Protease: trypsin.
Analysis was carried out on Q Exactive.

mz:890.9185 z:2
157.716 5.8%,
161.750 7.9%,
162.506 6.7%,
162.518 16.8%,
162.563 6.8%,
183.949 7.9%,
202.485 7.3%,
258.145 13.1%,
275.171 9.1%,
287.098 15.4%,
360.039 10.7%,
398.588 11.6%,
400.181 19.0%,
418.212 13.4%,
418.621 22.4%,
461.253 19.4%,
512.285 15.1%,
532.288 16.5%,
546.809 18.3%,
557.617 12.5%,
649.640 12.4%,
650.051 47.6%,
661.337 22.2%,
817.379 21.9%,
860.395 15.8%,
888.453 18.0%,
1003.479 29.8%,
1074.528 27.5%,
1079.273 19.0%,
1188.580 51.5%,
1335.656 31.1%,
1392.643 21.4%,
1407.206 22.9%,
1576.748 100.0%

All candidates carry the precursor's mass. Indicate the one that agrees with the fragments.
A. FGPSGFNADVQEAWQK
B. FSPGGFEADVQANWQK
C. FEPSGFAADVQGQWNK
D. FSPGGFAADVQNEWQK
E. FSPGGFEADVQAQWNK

Candidate A. A count of matched b and y ions gives 12 for A, 6 for B, 1 for C, 6 for D and 4 for E.

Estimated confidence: 99%
Assignments:
- 258.145: y2-NH3
- 275.171: y2
- 400.181: internal NADV
- 461.253: y3
- 532.288: y4
- 661.337: y5
- 817.379: y15 2+
- 888.453: y7
- 1003.479: y8
- 1074.528: y9
- 1188.580: y10
- 1335.656: y11
- 1392.643: y12
- 1576.748: y14